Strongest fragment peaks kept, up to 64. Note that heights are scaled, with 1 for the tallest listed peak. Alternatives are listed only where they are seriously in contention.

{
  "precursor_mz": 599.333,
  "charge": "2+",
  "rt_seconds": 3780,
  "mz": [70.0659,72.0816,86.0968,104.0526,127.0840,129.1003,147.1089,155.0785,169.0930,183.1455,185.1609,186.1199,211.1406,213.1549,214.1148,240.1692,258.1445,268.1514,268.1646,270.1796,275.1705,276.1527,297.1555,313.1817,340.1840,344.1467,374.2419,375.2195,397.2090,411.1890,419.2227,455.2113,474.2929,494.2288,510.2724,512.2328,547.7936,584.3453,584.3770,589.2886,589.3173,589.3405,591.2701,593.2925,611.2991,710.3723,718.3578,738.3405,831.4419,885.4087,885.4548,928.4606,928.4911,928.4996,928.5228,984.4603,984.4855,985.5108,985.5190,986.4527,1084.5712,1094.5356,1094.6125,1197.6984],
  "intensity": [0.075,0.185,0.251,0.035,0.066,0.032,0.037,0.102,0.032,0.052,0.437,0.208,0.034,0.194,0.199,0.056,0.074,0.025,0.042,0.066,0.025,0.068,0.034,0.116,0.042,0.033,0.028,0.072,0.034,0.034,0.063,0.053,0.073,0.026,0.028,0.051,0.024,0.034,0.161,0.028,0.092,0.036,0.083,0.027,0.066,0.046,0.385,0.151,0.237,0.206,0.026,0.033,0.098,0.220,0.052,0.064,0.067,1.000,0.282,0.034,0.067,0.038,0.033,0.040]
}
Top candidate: LVGPIEDVVEK
Est. probability: 99%
Elemental formula: C54H92N12O18; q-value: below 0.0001; Source protein: ATP synthase subunit beta (atpD, A5VIR1); Order taken from the database: none
Annotation:
147.1089  y1
276.1527  y2
375.2195  y3
474.2929  y4
589.3173  y5
718.3578  y6
831.4419  y7
928.4996  y8
985.5190  y9
1084.5712  y10
213.1549  b2
270.1796  b3
129.1003  y1-H2O
258.1445  y2-H2O
185.1609  a2
127.0840  int(GP-CO)
155.0785  int(GP)
183.1455  int(PI-CO)
211.1406  int(PI)
268.1646  int(GPI)
340.1840  int(PIE)
344.1467  int(EDV)
397.2090  int(GPIE)
455.2113  int(PIED)
70.0659  imm P
72.0816  imm V
86.0968  imm L/I

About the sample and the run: The sample: organism: Lactobacillus reuteri; strain: ATCC 23272; material: cell pellet; time: 60 h growth; medium: MRS broth, anaerobic. Proteolytic enzyme: trypsin. Note that the instrument was TripleTOF 5600.